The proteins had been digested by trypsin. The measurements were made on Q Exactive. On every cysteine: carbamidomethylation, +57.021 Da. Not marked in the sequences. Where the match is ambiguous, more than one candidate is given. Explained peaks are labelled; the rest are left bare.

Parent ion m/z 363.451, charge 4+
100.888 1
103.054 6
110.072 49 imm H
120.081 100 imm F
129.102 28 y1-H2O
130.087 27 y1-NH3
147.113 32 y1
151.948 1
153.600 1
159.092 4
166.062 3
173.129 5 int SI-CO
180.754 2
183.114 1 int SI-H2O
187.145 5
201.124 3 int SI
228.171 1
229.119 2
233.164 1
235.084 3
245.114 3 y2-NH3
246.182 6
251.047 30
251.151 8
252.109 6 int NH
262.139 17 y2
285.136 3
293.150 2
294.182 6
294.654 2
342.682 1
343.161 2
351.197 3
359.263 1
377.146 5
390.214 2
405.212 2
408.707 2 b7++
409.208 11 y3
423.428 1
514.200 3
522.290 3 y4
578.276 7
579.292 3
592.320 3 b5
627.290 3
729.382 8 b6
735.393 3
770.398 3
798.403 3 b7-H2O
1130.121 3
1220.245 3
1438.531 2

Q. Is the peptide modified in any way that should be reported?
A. None.

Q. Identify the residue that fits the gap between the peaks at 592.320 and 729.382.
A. The difference is 137.062, which corresponds to histidine (H), residue mass 137.059.

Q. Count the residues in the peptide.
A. 12 residues long.

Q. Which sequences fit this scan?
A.
  INHQVHSILFDK, 0.99

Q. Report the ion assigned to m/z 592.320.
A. For m/z 592.320, the assignment is b5: the first 5 residues (INHQV), charge 1+.